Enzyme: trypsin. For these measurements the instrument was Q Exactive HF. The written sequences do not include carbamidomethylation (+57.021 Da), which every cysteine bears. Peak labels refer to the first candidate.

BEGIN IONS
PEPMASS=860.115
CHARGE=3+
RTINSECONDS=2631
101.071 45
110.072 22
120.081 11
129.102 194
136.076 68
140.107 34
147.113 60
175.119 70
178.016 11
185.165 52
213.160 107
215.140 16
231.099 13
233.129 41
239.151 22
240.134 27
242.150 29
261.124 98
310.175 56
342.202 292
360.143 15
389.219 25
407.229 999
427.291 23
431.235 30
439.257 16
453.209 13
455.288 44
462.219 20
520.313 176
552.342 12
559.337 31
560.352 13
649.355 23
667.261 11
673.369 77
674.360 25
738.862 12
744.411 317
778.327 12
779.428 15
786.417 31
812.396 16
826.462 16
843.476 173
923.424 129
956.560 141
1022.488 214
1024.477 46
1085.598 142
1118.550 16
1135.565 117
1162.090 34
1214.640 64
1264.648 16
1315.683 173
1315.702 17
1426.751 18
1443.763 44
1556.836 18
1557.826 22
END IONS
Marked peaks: 175.12 is y_1 +R, 431.24 is y_3 +QQ, 559.34 is y_4 +K, 673.37 is y_5 +N, 744.41 is y_6 +A, 843.48 is y_7 +V, 956.56 is y_8 +L, 1085.60 is y_9 +E, 1214.64 is y_10 +E, 1315.70 is y_11 +T, 1443.76 is y_12 +Q, 1556.84 is y_13 +L, 923.42 is b_9, 462.22 is b_9++, 1022.49 is b_10 +V, 1135.57 is b_11 +L, 826.46 is y_7-NH3, 649.36 is y_11-H2O++, 1426.75 is y_12-NH3, 239.15 is b_2-H2O, 240.13 is b_2-NH3, 120.08 is b_2-H2O++, 453.21 is b_9-H2O++, 1118.55 is b_11-NH3, 738.86 is b_14-NH3++, 342.20 is internal-ELV, 101.07 is Q immonium, 136.08 is Y immonium, 1557.83 is y_13 iso1
Ranking: {"KQGGSQSSYVLQTEELVANKQQR": "secure"}
PTMs: none
Monoisotopic mass: 2577.3147 Da
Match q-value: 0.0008
Measured neutral mass: 2577.323 Da